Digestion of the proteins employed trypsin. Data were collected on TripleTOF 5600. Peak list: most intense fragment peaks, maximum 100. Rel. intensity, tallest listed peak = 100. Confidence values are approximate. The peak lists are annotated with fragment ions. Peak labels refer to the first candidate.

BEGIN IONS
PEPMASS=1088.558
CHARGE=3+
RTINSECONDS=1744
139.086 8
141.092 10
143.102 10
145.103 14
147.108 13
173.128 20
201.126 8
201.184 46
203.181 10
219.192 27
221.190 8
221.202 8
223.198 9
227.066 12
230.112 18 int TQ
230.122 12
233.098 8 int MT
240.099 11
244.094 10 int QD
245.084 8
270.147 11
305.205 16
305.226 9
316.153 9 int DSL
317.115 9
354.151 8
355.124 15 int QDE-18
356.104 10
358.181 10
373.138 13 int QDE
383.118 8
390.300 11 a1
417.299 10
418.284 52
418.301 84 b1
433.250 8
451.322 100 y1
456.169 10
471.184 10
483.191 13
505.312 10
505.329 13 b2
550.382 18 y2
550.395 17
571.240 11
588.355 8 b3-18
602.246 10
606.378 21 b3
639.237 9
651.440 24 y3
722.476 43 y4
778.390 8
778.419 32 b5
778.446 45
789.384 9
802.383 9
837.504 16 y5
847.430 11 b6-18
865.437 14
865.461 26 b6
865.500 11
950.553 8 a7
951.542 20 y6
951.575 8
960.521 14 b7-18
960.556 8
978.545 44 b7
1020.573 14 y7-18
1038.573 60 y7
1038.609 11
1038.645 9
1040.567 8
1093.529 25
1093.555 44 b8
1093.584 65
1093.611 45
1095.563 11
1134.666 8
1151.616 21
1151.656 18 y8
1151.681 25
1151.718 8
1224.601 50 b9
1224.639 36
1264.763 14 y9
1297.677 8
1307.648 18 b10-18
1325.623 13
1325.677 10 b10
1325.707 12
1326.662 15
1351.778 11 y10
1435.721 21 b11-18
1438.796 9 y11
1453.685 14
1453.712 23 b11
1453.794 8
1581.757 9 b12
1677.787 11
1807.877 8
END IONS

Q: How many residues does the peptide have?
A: Peptide length = 25 residues.

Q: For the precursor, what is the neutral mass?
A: The value is 3262.652 Da, the product of (m/z − 1.00728) and 3.

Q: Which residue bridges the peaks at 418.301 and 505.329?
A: A residue mass of 87.032, that of serine (S), matches the observed gap of 87.028.

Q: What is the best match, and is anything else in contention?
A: (+304.21)-LSTGDSLDMTQQDESSIISNDATVK(+304.21) [0.99]

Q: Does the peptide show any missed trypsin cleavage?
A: None present.